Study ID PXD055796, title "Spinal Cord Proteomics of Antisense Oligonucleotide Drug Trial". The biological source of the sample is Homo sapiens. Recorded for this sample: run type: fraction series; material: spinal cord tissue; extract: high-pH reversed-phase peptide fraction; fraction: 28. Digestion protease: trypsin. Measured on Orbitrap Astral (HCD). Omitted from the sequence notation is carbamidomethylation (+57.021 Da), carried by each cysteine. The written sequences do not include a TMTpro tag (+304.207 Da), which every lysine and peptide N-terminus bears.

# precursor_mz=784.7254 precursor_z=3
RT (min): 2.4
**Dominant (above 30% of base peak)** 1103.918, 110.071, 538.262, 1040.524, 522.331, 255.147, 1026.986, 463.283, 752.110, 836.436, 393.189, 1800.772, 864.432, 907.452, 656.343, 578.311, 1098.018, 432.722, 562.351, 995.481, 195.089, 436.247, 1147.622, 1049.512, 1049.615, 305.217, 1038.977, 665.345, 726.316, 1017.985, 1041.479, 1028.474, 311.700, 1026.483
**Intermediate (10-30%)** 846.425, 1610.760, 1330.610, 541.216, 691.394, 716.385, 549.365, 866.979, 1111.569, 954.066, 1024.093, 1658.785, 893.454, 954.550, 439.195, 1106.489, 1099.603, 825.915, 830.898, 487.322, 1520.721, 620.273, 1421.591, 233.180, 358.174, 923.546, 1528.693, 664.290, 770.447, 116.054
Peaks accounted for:
* 255.147 = y(2) +HV
* 538.262 = y(5) +PEG
* 1099.603 = y(7) +EK
* 463.283 = b(2) +GT
* 578.311 = b(3) +D
* 665.345 = b(4) +S
* 864.432 = b(6) +QA
* 995.481 = b(7) +M
* 1049.512 = b(14)^2
* 846.425 = b(6)-H2O
* 1040.524 = b(14)-H2O^2
* 691.394 = EEK internal
* 110.071 = imm. H
* 305.217 = tag ion
Best candidate: GTDSQAMEEEKPEGHV
Match confidence: very strong
Not ruled out: none
Modifications: only the fixed ones
Error: -0.7 ppm
Matched intensity: 30%
Backbone bonds with an ion: 8 of 15
Source protein: Peptidyl-prolyl cis-trans isomerase FKBP5 (FKBP5, Q13451)
Protein's organism: Homo sapiens